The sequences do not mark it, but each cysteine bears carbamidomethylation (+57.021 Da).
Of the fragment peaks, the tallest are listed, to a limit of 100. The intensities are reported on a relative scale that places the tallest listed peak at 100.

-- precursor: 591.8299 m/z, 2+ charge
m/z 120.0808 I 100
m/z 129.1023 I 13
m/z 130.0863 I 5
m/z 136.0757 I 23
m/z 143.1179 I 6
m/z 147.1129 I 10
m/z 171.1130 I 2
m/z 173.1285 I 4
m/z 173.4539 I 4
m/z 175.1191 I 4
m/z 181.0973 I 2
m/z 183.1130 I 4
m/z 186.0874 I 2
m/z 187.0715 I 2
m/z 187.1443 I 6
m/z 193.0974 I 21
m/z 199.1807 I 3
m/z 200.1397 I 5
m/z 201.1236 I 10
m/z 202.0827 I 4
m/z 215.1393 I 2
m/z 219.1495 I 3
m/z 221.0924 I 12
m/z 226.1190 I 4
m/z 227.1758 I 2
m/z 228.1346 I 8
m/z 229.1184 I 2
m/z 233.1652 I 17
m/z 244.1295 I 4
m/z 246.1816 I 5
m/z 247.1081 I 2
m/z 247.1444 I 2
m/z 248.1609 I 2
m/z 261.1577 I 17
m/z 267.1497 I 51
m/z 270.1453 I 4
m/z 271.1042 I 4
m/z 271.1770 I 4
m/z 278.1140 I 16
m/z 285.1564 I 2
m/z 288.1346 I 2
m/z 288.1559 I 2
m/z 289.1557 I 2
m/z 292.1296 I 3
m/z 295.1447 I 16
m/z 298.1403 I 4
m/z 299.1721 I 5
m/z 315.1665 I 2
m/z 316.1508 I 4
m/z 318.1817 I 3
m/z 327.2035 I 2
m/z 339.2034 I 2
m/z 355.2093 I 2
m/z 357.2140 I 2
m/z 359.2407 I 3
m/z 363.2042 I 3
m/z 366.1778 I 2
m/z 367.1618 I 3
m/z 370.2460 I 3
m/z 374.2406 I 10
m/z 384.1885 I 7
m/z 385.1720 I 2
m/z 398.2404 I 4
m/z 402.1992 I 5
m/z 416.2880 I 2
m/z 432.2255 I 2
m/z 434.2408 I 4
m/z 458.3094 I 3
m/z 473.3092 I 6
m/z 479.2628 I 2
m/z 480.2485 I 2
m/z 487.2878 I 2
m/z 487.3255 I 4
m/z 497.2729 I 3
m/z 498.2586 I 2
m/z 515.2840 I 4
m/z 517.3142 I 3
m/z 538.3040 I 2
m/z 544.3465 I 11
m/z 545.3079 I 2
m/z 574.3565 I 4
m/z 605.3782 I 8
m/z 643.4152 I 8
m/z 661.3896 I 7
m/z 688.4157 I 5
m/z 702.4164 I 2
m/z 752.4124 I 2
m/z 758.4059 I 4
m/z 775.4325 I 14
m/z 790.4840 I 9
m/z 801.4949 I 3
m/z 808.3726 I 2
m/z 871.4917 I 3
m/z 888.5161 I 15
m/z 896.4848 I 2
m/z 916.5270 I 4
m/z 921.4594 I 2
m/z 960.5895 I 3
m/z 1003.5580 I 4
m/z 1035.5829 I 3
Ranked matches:
  FFLNSSLLNK, 99%
Modifications: none | Chemical formula: C56H87N13O15 | Theoretical neutral mass: 1181.6445 Da | Explained intensity: 52% | Backbone bonds with an ion: 9 of 9 | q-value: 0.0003 | Protein match: Uncharacterized protein (HMPREF0397_0997, D5RCR2) | Residues: 275-284 | Taxon: Fusobacterium nucleatum | Order taken from the database: none
Assignments: 120.0808 -> imm. F, 267.1497 -> a2, 261.1577 -> y2, 295.1447 -> b2, 888.5161 -> y8, 775.4325 -> y7, 129.1023 -> y1-H2O, 147.1129 -> y1, 374.2406 -> y3, 201.1236 -> SL internal, 228.1346 -> LN internal, 661.3896 -> y6, 130.0863 -> y1-NH3, 200.1397 -> LN-CO internal, 402.1992 -> LNSS internal, 574.3565 -> y5, 244.1295 -> y2-NH3, 487.3255 -> y4, 270.1453 -> SSL-H2O internal, 173.1285 -> SL-CO internal, 758.4059 -> y7-NH3, 183.1130 -> SL-H2O internal, 202.0827 -> NS internal, 871.4917 -> y8-NH3, 199.1807 -> LL-CO internal, 1035.5829 -> y9, 288.1559 -> SSL internal, 357.2140 -> y3-NH3, 227.1758 -> LL internal, 315.1665 -> LNS internal

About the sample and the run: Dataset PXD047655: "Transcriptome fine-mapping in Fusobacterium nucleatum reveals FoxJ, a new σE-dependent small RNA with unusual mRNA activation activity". The sample analysed here came from Fusobacterium nucleatum subsp. nucleatum ATCC 23726. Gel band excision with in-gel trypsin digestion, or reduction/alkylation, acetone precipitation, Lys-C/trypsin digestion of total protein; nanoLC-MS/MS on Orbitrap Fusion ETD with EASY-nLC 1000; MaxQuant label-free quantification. Conditions of this sample: strain: ATCC 23726; material: cells; genome: NZ_CP028109.1. Proteolytic enzyme: trypsin. Acquisition details: instrument Orbitrap Fusion, fragmentation HCD.